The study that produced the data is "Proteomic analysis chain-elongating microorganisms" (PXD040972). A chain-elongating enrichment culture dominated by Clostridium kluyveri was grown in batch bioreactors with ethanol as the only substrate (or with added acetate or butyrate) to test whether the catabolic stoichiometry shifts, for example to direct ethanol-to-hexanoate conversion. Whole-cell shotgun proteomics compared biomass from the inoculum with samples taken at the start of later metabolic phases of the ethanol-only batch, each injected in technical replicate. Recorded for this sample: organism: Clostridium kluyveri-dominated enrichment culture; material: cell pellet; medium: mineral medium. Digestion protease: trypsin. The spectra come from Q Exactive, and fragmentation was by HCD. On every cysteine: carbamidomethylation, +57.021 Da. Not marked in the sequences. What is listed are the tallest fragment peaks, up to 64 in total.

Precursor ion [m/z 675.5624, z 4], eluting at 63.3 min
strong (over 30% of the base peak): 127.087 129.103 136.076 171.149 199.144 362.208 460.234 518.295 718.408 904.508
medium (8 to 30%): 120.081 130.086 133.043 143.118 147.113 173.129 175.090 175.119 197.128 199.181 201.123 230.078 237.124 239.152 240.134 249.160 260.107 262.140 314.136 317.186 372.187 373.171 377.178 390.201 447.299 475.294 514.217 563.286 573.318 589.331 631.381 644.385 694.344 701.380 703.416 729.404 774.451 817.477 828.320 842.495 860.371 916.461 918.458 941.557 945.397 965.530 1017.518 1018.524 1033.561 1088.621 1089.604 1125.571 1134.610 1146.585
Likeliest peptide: ISDEEHTFVYDNDTESVSIKQDK 99%
Chemical formula: C115H175N29O46
Theoretical neutral mass: 2698.2246 Da
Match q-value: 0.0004
Measured neutral mass: 2698.220 Da
Order not shown by the fragments: I1-S2, D3-D13
What each peak is: [(120.081, "Imm-F"), (129.103, "y1-H2O"), (130.086, "y1-NH3"), (136.076, "Imm-Y"), (147.113, "y1"), (173.129, "a2"), (201.123, "b2"), (262.140, "y2"), (372.187, "y3-H2O"), (373.171, "y3-NH3"), (390.201, "y3"), (518.295, "y4"), (631.381, "y5"), (701.380, "y6-NH3"), (718.408, "y6"), (817.477, "y7"), (904.508, "y8"), (1033.561, "y9"), (1134.610, "y10")]